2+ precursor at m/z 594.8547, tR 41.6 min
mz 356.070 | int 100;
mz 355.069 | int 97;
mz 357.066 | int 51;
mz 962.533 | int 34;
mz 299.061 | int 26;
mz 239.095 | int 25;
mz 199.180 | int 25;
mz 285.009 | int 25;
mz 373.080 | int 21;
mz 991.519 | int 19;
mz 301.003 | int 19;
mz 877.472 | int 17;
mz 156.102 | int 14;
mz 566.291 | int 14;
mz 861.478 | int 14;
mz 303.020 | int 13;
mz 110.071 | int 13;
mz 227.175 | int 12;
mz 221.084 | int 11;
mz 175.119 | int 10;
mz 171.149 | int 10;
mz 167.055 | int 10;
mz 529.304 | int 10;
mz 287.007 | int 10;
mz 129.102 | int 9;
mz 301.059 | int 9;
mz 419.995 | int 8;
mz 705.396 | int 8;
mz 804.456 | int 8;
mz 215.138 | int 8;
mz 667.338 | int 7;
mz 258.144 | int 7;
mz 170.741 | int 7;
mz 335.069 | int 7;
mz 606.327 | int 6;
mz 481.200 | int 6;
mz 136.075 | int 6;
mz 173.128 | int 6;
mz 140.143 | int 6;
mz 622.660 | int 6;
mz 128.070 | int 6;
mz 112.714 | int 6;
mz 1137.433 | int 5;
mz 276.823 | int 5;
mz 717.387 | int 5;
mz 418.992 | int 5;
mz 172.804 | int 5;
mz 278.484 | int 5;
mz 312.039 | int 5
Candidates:
1) ILTGVVQK(lac)MK [good]
2) ILTGVVQKMK(lac) [speculative]
The peaks do not settle the modification site.
Precursor mass error: +0.1 ppm
Intensity explained: 17%
Backbone bonds with an ion: 5 of 9
Measured neutral mass: 1187.695 Da
Order not shown by the fragments: Q7-K10
Marked peaks, assuming the first: 129.102 is y1-18 | 199.180 is a2 | 227.175 is b2 | 529.304 is y9-18^2 | 606.327 is y4 | 705.396 is y5 | 804.456 is y6 | 861.478 is y7 | 962.533 is y8

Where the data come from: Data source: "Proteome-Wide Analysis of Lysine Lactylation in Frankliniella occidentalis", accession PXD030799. Organism: Frankliniella sp. BIOUG14947-G11. Recorded for this sample: material: whole insect; extract: anti-lactyllysine immunoaffinity enrichment. Proteins were proteolysed with trypsin. The instrument in this experiment was Q Exactive HF; ions were fragmented by HCD.